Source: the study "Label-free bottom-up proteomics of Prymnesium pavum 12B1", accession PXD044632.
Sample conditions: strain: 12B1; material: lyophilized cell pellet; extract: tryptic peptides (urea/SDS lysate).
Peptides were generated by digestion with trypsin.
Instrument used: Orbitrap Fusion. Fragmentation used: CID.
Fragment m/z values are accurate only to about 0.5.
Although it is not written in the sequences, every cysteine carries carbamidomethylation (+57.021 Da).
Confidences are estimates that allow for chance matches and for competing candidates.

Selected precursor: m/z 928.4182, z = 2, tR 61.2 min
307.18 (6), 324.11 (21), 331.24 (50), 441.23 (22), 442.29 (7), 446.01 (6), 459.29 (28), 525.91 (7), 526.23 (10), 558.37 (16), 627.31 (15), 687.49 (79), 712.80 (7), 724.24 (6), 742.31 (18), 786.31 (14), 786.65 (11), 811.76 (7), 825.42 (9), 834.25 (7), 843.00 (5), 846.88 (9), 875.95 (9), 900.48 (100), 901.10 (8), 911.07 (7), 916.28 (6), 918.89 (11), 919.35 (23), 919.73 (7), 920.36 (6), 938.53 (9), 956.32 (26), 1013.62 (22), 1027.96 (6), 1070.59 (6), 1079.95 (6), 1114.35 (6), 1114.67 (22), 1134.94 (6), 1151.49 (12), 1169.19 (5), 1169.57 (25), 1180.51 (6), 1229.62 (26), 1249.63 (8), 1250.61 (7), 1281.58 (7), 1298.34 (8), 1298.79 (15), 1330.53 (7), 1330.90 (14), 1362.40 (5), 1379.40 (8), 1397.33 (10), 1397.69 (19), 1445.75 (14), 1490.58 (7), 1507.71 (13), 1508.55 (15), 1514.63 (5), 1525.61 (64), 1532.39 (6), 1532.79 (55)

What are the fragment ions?
331.24 = y3, 459.29 = y4, 558.37 = y5, 687.49 = y6, 786.65 = y7, 900.48 = y8, 1013.62 = y9, 1114.67 = y10, 1229.62 = y11, 1330.90 = y12, 1445.75 = y13, 1532.79 = y14, 846.88 = y15^2+, 324.11 = b2, 526.23 = b4, 627.31 = b5, 742.31 = b6, 956.32 = b8, 1070.59 = b9, 1169.57 = b10, 1397.69 = b12, 1525.61 = b13, 441.23 = y4-H2O, 724.24 = b6-H2O, 825.42 = b7-H2O, 1151.49 = b10-H2O, 1281.58 = b11-NH3, 1507.71 = b13-H2O, 919.35 = precursor-H2O^2+

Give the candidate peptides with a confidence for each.
1. YCSDTDTINVEVQPSK 99%

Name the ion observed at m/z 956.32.
The peak at m/z 956.32 belongs to b8, i.e. the first 8 residues (YCSDTDTI), charge 1+.